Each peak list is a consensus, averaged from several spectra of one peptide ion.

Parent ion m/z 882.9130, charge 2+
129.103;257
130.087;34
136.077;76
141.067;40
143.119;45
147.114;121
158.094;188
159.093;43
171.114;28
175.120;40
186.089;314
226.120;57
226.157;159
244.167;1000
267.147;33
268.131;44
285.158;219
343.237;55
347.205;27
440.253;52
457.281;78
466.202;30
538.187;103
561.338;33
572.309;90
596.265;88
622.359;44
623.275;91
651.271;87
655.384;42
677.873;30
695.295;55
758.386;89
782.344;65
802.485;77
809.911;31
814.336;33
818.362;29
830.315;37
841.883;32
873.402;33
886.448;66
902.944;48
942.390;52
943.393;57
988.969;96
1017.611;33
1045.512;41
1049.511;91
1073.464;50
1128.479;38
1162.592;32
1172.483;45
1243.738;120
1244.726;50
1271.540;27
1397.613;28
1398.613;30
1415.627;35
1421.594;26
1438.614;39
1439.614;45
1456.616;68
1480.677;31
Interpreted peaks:
244.167 → y2
186.089 → b2
129.103 → y1-18
285.158 → b3
158.094 → a2
226.157 → y2-18
147.114 → y1
572.309 → y5
758.386 → y6
457.281 → y4
136.077 → Imm-Y
886.448 → y7
343.237 → y3
440.253 → y4-17
143.119 → int AV-28
268.131 → b3-17
159.093 → Imm-W
130.087 → y1-17
267.147 → b3-18
1480.677 → y12
171.114 → int AV
Top hit: NAVGTDLY(no2)QWDNVPK
Certainty: firm
Elemental formula: C77H113N21O27
Monoisotopic mass: 1763.8115 Da
Bond coverage: 9 of 14
Residues whose order the peaks leave open: N1-A2, G4-Y8

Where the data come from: The material is from Escherichia coli. Fragmentation technique: HCD.